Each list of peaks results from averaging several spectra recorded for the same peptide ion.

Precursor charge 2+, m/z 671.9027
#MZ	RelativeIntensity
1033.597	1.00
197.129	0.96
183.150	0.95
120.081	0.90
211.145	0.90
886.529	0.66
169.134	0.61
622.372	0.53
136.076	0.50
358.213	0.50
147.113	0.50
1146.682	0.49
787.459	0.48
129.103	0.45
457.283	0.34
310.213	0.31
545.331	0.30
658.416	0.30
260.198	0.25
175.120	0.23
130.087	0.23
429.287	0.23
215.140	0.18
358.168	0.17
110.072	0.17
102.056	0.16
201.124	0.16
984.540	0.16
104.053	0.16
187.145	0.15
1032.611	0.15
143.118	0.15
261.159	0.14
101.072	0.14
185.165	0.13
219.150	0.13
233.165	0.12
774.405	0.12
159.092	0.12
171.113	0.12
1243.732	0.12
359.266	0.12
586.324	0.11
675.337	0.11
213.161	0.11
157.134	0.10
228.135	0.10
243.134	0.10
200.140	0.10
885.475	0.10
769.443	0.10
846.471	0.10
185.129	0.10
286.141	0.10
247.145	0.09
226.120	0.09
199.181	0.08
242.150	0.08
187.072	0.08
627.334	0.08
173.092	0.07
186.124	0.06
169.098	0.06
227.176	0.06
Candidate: VPLFVQ[+0.9840]IGEVIK
How sure: confident
PTMs: deamidation on Q6
Chemical formula: C65H107N13O17
Calculated mass: 1341.7908 Da
Matched intensity: 80%
Source protein: Elongation factor P (efp, P0A6N4)
Protein's organism: Escherichia coli
Order not shown by the fragments: G8-E9
Fragment assignments:
102.056 → imm. E
120.081 → imm. F
129.103 → y1-H2O
130.087 → y1-NH3
143.118 → int IG-CO
147.113 → y1
169.134 → a2
171.113 → int IG
183.150 → int PL-CO
185.165 → int VI-CO
187.072 → int GE
197.129 → b2
211.145 → int PL
213.161 → int VI
215.140 → int Q[+0.9840]I-CO
219.150 → int FV-CO
233.165 → int LF-CO
243.134 → int Q[+0.9840]I
247.145 → int FV
260.198 → y2
261.159 → int LF
286.141 → int GEV
310.213 → b3
358.213 → int PLF
359.266 → y3
429.287 → a4
457.283 → b4
545.331 → y5
586.324 → int PLFVQ[+0.9840]
622.372 → y11++
658.416 → y6
769.443 → y7-H2O
787.459 → y7
886.529 → y8
984.540 → b9
1033.597 → y9
1146.682 → y10
1243.732 → y11

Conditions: The specimen is from Escherichia coli. Acquired with HCD fragmentation.